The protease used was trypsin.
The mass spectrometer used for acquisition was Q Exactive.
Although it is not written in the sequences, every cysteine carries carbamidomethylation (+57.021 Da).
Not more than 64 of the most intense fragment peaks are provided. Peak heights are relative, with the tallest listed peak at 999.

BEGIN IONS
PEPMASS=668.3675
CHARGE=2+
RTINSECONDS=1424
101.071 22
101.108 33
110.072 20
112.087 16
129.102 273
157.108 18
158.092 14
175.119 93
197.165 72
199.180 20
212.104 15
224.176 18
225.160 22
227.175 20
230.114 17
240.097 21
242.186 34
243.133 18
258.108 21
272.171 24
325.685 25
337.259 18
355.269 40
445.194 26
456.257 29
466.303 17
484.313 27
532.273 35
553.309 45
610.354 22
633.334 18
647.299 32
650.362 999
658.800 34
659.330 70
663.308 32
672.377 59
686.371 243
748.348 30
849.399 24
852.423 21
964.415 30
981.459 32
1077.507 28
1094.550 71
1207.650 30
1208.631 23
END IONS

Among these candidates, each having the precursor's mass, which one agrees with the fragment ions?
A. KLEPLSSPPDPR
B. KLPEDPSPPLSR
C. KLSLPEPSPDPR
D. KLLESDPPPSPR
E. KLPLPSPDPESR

It's D: KLLESDPPPSPR. Per candidate, the matched b and y ions number 5 for A, 4 for B, 5 for C, 13 for D and 4 for E.

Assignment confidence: firm
Fragment ions: y1 (175.119), y2 (272.171), y4 (456.257), y5 (553.309), y6 (650.362), y6++ (325.685), y8 (852.423), y9 (981.459), y10 (1094.550), b2 (242.186), b3 (355.269), b4 (484.313), b6 (686.371), y1-H2O (157.108), y1-NH3 (158.092), y6-NH3 (633.334), y10-NH3 (1077.507), b2-H2O (224.176), b2-NH3 (225.160), b3-H2O (337.259), b4-H2O (466.303), a1 (101.108), internal LL-CO (199.180), internal LL (227.175), internal LE (243.133), internal LESD (445.194), imm. R-NH3 (112.087)